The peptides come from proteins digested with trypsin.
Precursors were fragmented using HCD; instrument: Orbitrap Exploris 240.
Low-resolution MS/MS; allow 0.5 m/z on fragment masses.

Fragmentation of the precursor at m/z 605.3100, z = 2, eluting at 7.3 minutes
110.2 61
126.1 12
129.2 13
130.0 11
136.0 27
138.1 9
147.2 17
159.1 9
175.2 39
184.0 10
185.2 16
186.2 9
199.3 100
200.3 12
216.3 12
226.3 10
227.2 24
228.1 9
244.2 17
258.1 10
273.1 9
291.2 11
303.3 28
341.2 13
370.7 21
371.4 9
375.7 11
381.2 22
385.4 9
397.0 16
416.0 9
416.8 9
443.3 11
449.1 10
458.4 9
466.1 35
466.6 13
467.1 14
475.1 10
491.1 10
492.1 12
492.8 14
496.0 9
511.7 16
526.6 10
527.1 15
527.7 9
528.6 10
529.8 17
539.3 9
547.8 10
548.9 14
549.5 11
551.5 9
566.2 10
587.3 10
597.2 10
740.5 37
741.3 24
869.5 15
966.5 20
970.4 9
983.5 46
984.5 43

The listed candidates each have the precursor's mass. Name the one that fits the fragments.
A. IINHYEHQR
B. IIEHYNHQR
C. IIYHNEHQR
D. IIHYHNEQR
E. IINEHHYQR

IINEHHYQR, candidate E. Matched b and y ions by option: 9 for A, 8 for B, 8 for C, 7 for D and 11 for E.

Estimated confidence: 0.99
Peak annotations:
* 175.2 = y1
* 303.3 = y2
* 466.1 = y3
* 740.5 = y5
* 869.5 = y6
* 983.5 = y7
* 548.9 = y8++
* 227.2 = b2
* 341.2 = b3
* 966.5 = y7-NH3
* 199.3 = a2
* 110.2 = Imm-H
* 136.0 = Imm-Y